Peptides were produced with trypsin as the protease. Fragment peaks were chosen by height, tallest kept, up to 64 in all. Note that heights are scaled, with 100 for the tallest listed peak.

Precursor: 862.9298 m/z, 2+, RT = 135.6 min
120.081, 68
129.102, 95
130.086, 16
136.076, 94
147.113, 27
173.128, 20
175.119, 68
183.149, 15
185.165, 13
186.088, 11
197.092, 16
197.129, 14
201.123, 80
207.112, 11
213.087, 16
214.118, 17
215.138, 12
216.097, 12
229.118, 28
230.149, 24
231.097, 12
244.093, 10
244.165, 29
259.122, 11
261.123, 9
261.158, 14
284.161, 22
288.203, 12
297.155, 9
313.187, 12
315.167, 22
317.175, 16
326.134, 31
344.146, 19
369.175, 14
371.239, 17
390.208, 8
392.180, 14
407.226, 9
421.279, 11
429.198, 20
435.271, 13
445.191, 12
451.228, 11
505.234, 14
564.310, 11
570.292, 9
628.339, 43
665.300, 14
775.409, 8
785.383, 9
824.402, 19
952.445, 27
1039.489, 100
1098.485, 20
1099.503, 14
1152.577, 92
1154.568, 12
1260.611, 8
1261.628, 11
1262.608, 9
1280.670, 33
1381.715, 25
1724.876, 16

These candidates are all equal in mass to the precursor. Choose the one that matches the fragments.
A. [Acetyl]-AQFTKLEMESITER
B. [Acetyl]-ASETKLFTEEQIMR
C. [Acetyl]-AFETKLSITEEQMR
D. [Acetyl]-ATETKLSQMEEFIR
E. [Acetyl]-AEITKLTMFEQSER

Answer: D
Matched b and y ions stand at 1 for A, 1 for B, 2 for C, 13 for D and 1 for E.

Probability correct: 99%
Peak labels: [(120.08, "Imm-F"), (175.12, "y1"), (197.09, "b2-18"), (288.20, "y2"), (326.13, "b3-18"), (344.15, "b3"), (435.27, "y3"), (445.19, "b4"), (451.23, "b8^2+"), (564.31, "y4"), (824.40, "y6"), (952.45, "y7"), (1039.49, "y8"), (1152.58, "y9"), (1280.67, "y10"), (1381.72, "y11")]